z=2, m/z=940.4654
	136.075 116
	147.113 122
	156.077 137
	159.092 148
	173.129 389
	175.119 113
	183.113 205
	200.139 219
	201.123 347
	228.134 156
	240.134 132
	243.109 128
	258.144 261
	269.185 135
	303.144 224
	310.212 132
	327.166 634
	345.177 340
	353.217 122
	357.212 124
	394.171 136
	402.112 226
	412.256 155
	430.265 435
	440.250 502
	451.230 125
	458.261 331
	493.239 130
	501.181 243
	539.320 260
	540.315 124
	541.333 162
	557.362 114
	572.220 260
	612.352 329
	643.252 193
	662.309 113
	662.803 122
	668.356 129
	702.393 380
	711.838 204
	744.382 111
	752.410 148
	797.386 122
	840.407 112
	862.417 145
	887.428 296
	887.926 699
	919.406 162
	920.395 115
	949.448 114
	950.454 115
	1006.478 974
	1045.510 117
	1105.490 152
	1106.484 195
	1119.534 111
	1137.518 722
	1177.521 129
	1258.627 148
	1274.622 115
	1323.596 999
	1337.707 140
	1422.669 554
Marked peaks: y1 at 147.11 | y6 at 702.39 | y7 at 862.42 | y8 at 949.45 | y9 at 1006.48 | y10 at 1137.52 | y11 at 1323.60 | y11++ at 662.31 | y12 at 1422.67 | y12++ at 711.84 | y15++ at 840.41 | b2 at 201.12 | b4 at 345.18 | b5 at 458.26 | b2-H2O at 183.11 | b4-H2O at 327.17 | b5-H2O at 440.25 | b6-H2O at 539.32 | a2 at 173.13 | a5 at 430.27 | int(LSG-H2O) at 240.13 | int(LSG) at 258.14 | int(SGIV) at 357.21 | immonium W at 159.09 | y8 isotope at 950.45
Top hit: SLSGIVWMGSC[+57.0215]PSGWKK (prob. 0.95)
Formula: C84H130N22O23S2 | Mass error: +2.2 ppm | Share of listed intensity explained: 56% | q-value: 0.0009 | Measured neutral mass: 1878.916 Da | Peptide ends: one end was not made by the enzyme

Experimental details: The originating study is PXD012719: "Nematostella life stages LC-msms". The sample was prepared from Nematostella vectensis. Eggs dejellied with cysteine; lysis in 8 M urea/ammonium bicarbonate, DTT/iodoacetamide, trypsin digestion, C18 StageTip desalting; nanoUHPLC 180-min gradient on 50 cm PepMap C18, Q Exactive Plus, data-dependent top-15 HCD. The proteins underwent trypsin digestion. Peptides were fragmented with HCD.